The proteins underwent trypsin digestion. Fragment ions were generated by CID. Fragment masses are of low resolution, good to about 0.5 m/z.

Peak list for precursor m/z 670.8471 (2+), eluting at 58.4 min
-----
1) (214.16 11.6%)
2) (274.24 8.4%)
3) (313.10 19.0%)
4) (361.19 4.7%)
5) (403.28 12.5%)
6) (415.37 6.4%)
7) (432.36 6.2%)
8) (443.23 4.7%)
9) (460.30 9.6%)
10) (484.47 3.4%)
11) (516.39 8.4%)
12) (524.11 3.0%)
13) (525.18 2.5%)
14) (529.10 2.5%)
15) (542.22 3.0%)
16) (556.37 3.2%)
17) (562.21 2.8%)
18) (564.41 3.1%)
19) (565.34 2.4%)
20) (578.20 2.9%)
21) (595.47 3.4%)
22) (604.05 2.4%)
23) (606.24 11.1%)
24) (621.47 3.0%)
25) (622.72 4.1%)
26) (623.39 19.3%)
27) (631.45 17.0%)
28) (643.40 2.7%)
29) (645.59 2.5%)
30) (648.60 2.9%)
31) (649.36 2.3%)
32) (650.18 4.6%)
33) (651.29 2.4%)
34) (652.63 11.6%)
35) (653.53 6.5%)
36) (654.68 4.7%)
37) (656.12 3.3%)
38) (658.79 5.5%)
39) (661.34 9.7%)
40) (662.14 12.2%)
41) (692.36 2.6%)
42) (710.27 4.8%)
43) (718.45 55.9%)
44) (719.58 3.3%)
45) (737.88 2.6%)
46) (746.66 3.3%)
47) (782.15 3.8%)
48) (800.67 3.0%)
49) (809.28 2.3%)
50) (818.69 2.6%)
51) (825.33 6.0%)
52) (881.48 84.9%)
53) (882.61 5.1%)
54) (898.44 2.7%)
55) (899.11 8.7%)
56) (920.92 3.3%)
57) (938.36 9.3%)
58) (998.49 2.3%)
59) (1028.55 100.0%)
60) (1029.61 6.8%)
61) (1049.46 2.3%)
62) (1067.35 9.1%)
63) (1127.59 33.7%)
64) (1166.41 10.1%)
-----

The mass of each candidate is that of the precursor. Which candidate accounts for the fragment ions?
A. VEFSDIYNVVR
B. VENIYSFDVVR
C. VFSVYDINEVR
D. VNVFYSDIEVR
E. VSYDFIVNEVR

Answer: D

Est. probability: 99%
Interpreted peaks:
b2: 214.16
y2: 274.24
b3: 313.10
y3: 403.28
b4-NH3: 443.23
b4: 460.30
y4: 516.39
y9++: 564.41
b5-NH3: 606.24
y10++: 621.47
b5: 623.39
y5: 631.45
parent-H2O++: 662.14
b6-H2O: 692.36
b6: 710.27
y6: 718.45
y6 iso1: 719.58
b7: 825.33
y7: 881.48
y7 iso1: 882.61
b8: 938.36
y8: 1028.55
y8 iso1: 1029.61
b9-H2O: 1049.46
y9: 1127.59